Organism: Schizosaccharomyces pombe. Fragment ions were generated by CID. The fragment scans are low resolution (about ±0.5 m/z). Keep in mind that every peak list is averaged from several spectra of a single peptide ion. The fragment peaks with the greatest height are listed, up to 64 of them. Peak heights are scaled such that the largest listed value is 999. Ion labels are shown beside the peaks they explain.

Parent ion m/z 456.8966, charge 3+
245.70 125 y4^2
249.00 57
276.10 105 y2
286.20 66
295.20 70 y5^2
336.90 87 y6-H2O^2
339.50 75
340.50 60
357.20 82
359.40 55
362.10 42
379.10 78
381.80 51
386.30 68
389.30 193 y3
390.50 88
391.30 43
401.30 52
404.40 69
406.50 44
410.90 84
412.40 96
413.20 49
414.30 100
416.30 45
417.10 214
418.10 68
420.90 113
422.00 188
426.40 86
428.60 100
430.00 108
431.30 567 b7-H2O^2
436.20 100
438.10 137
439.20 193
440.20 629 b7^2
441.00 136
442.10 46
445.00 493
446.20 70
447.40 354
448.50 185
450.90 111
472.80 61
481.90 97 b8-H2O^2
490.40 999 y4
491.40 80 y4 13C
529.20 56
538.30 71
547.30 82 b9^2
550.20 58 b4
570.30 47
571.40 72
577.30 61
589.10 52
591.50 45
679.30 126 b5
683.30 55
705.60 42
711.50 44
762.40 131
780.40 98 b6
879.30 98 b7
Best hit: YRDDETVTITR, probability 99%
Molecular formula: C57H93N17O22 | Explained intensity: 42% | Bond coverage: 6 of 10 | Taxon: Schizosaccharomyces pombe